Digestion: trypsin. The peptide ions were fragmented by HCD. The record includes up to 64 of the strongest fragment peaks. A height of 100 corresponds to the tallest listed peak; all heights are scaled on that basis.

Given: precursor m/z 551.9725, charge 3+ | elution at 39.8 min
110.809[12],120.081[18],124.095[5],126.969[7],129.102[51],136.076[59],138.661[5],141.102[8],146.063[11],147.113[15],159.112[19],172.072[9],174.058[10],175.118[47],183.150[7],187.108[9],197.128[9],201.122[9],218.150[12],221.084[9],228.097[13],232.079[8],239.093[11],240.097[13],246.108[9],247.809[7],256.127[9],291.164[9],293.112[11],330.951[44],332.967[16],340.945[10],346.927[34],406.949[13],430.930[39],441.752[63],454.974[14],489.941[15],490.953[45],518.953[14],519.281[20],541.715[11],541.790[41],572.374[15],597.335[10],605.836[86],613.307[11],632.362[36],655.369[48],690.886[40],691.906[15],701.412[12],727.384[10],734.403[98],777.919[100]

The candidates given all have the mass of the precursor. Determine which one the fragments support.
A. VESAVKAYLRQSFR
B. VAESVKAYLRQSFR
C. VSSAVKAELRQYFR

C: VSSAVKAELRQYFR.

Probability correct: 99%
Peak annotations: y13^2 777.92, y12^2 734.40, y9^2 605.84, y6^2 441.75, immonium Y 136.08, y10^2 655.37, y1 175.12, y8^2 541.79, y11^2 690.89, a2 159.11, immonium F 120.08, y12^3 489.94, SSA-H2O internal 228.10, y4 613.31, b2 187.11, SSA internal 246.11, b3-H2O 256.13